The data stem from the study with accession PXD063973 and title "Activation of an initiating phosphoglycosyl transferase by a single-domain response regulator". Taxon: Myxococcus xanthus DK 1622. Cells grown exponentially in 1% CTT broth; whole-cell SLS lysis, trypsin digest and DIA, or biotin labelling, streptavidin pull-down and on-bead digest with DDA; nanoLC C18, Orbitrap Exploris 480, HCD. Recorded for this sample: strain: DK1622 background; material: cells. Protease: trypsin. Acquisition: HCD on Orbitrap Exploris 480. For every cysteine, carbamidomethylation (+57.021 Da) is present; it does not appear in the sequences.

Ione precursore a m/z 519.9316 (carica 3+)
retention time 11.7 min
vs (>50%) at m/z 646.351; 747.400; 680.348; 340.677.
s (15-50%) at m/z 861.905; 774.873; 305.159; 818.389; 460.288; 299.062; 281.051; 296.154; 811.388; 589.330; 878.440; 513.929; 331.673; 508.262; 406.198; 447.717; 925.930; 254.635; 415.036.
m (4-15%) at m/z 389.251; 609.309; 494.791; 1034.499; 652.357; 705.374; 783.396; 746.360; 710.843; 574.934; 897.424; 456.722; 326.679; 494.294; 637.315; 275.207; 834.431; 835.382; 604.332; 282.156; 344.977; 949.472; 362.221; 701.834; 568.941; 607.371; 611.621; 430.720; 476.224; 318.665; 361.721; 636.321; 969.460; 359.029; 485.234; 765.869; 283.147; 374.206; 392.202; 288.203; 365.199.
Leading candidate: VRHDTAMTGEATLR (confidence 99%)
Mods: none; Calculated mass: 1556.7729 Da; Mass error: +0.0 ppm; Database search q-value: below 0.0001; Precursor neutral mass: 1556.773 Da
Peaks accounted for:
254.635	b4^2
288.203	y2
296.154	b5-H2O^2
305.159	b5^2
331.673	b6-H2O^2
340.677	b6^2
365.199	y7-H2O^2
374.206	y7^2
389.251	y3
406.198	b7^2
430.720	y8-H2O^2
447.717	b8-H2O^2
456.722	b8^2
460.288	y4
476.224	b9-H2O^2
485.234	b9^2
508.262	b4
513.929	precursor-H2O^3
589.330	y5
609.309	b5
646.351	y6
652.357	a6
680.348	b6
747.400	y7
783.396	a7
811.388	b7
878.440	y8
949.472	y9
969.460	b9